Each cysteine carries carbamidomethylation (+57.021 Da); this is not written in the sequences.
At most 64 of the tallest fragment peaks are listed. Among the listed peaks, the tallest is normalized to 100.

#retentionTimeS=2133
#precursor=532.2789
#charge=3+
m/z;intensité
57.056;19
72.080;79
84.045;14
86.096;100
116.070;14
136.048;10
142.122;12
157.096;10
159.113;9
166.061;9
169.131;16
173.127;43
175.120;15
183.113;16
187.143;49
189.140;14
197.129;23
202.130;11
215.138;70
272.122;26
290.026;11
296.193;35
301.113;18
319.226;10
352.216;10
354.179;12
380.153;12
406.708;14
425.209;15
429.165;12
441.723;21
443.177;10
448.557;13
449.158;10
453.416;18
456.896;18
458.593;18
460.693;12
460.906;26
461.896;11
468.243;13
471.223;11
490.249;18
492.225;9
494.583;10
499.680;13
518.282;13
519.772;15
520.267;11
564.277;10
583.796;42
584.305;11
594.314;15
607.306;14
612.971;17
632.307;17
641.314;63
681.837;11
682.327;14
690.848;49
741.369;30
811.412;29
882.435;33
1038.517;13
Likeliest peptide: ITVN[Deamidated]GAGVAPHSESVR
Confidence: almost certain
Precursor mass error: +2.4 ppm
Bonds covered: 8 of 15
Source protein: Uncharacterized protein (HFX_2086, I3R6B7)
Position in protein: 464-479
Species: Haloferax mediterranei
Neutral mass: 1593.815 Da
Order not shown by the fragments: G5-A6, G7-V8, P10-V15
Labelled peaks: 72.080 = imm. V, 84.045 = imm. E-H2O, 86.096 = imm. L/I, 157.096 = internal-GV, 175.120 = y1, 187.143 = a2, 197.129 = b2-H2O, 215.138 = b2, 272.122 = internal-VN[Deamidated]G, 296.193 = b3-H2O, 301.113 = internal-N[Deamidated]GAG, 441.723 = y8²⁺, 468.243 = b5-H2O, 494.583 = y15³⁺, 519.772 = y10²⁺, 583.796 = y12²⁺, 632.307 = y13-H2O²⁺, 641.314 = y13²⁺, 681.837 = y14-H2O²⁺, 682.327 = y14-NH3²⁺, 690.848 = y14²⁺, 741.369 = y15²⁺, 811.412 = y7, 882.435 = y8, 1038.517 = y10

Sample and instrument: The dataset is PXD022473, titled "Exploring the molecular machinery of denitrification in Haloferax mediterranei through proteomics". The sample comes from Haloferax mediterranei ATCC 33500. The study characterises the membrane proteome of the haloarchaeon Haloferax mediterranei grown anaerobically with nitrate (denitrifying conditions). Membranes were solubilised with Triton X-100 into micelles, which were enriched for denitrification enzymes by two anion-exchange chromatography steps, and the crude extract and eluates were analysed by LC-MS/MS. The sample: strain: R-4 (ATCC 33500); material: membrane fraction (detergent micelles); genotype: wild type; treatment: anaerobic with 50 mM nitrate (denitrifying); time: 6 days anaerobic incubation; medium: 20% salt water with 0.5% yeast extract; extract: Triton X-100 solubilised membrane proteins; method: reversed-phase peptide LC, positive ESI QTOF, Auto MS/MS. Enzyme used for proteolysis: trypsin. For these spectra the fragmentation method was CID.